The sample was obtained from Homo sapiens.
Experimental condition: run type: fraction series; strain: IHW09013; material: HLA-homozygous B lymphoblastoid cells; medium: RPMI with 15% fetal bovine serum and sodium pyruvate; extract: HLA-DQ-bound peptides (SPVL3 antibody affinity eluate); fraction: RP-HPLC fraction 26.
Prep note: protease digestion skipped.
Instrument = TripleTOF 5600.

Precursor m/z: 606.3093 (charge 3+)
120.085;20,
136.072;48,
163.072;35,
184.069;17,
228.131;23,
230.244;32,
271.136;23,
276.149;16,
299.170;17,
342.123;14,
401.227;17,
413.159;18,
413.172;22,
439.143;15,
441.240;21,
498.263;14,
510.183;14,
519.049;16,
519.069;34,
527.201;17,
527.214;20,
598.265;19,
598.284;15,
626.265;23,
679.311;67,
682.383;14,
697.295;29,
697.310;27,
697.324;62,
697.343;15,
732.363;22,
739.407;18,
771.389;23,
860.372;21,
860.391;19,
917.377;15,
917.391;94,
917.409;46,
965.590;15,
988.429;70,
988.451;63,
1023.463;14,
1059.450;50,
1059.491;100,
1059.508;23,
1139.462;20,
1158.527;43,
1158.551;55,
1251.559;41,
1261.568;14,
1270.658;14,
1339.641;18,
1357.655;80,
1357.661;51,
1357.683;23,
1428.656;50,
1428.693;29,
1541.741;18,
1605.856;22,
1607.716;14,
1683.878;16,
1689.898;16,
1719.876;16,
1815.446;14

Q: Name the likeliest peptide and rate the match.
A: NPDEAVAYGAAVQAAILSG
Confidence: 99%

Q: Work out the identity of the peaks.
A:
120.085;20 none,
136.072;48 none,
163.072;35 y2,
184.069;17 none,
228.131;23 none,
230.244;32 none,
271.136;23 internal QAA,
276.149;16 y3,
299.170;17 internal AVQ,
342.123;14 internal PDE,
401.227;17 none,
413.159;18 none,
413.172;22 internal PDEA,
439.143;15 b4-17,
441.240;21 none,
498.263;14 none,
510.183;14 b5-17,
519.049;16 none,
519.069;34 none,
527.201;17 none,
527.214;20 b5,
598.265;19 none,
598.284;15 a6,
626.265;23 b6,
679.311;67 b7-18,
682.383;14 none,
697.295;29 none,
697.310;27 b7,
697.324;62 none,
697.343;15 none,
732.363;22 none,
739.407;18 none,
771.389;23 none,
860.372;21 b8,
860.391;19 none,
917.377;15 none,
917.391;94 b9,
917.409;46 none,
965.590;15 none,
988.429;70 b10,
988.451;63 none,
1023.463;14 none,
1059.450;50 none,
1059.491;100 b11,
1059.508;23 none,
1139.462;20 none,
1158.527;43 none,
1158.551;55 b12,
1251.559;41 none,
1261.568;14 none,
1270.658;14 none,
1339.641;18 b14-18,
1357.655;80 b14,
1357.661;51 none,
1357.683;23 none,
1428.656;50 none,
1428.693;29 b15,
1541.741;18 b16,
1605.856;22 y17,
1607.716;14 none,
1683.878;16 none,
1689.898;16 none,
1719.876;16 none,
1815.446;14 none

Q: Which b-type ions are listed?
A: b5, b6, b7, b8, b9, b10, b11, b12, b14, b15 and b16.

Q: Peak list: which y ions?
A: y2, y3 and y17.